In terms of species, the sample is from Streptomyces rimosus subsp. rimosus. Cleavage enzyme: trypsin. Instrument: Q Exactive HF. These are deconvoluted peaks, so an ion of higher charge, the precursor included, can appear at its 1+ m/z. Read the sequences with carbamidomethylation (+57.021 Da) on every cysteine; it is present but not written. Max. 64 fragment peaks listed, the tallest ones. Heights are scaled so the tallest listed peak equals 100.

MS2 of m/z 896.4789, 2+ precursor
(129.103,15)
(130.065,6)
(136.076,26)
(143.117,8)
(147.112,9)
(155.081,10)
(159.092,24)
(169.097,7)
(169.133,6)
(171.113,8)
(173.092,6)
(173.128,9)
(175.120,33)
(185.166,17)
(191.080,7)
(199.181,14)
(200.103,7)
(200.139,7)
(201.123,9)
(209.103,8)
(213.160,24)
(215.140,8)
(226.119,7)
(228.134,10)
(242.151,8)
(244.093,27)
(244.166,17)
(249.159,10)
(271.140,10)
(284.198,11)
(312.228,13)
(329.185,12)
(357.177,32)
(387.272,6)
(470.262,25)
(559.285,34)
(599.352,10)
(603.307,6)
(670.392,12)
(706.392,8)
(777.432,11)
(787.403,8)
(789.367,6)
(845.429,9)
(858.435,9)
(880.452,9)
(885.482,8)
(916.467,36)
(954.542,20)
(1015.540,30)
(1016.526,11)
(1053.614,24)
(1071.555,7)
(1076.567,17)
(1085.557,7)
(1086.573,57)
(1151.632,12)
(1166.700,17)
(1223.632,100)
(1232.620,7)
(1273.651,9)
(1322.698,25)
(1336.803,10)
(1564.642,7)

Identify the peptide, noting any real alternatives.
DAGLLVHAVALENWQR 0.99

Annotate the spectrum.
int GL-CO	143.117
W immonium	159.092
int GL	171.113
y1	175.120
int LV-CO	185.166
int HA	209.103
int LV	213.160
int AGL	242.151
b3	244.093
int GLL	284.198
a4	329.185
b4	357.177
b5	470.262
y4	603.307
b7	706.392
b8	777.432
y6	845.429
y7	916.467
y8	1015.540
y9	1086.573
y10	1223.632
y11	1322.698

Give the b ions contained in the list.
b3, b4, b5, b7 and b8.